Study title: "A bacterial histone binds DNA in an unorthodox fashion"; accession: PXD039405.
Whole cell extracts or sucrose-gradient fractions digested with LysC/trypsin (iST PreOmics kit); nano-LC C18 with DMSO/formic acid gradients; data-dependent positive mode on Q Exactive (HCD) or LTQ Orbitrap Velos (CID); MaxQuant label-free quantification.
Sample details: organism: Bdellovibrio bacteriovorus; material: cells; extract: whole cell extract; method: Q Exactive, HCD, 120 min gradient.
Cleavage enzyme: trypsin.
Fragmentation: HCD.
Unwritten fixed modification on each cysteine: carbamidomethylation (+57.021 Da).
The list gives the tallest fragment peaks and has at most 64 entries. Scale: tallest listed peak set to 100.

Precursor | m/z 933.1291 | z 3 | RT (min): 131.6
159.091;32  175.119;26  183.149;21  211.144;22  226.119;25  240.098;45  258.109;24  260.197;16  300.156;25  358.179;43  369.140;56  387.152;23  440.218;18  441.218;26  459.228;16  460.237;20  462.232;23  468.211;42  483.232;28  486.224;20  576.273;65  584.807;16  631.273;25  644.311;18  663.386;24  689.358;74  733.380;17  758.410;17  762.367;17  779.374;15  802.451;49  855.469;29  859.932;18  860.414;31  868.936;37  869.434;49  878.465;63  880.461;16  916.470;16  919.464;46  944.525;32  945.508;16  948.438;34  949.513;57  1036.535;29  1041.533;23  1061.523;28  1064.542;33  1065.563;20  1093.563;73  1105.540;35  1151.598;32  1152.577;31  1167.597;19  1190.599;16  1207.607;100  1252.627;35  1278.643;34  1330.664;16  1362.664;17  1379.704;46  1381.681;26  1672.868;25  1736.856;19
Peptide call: EQEVYLGEIPLM[+15.9949]TANGSFIINGTER
Estimated confidence: very high
Modified residues: oxidation on M12 | Chemical formula: C122H193N31O42S | Share of listed intensity explained: 63% | Backbone bonds with an ion: 17 of 24 | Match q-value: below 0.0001 | Protein's organism: Bdellovibrio bacteriovorus
Annotated peaks: y1 175.119; int. IP-CO 183.149; int. IP 211.144; b2-H2O 240.098; b2 258.109; int. LGE 300.156; int. PLM[+15.9949] 358.179; b3-H2O 369.140; b3 387.152; int. PLM[+15.9949]T 459.228; y4 462.232; b4-H2O 468.211; b4 486.224; y5 576.273; b5-H2O 631.273; int. PLM[+15.9949]TAN 644.311; y6 689.358; b6 762.367; y7 802.451; y16-H2O++ 859.932; y16-NH3++ 860.414; y16++ 868.936; y16++ M+1 869.434; y17-H2O++ 916.470; b8 948.438; y8 949.513; y9 1036.535; b9 1061.523; y10 1093.563; y11 1207.607; y12 1278.643; y13-NH3 1362.664; y13 1379.704; y16-CH4SO 1672.868; y16 1736.856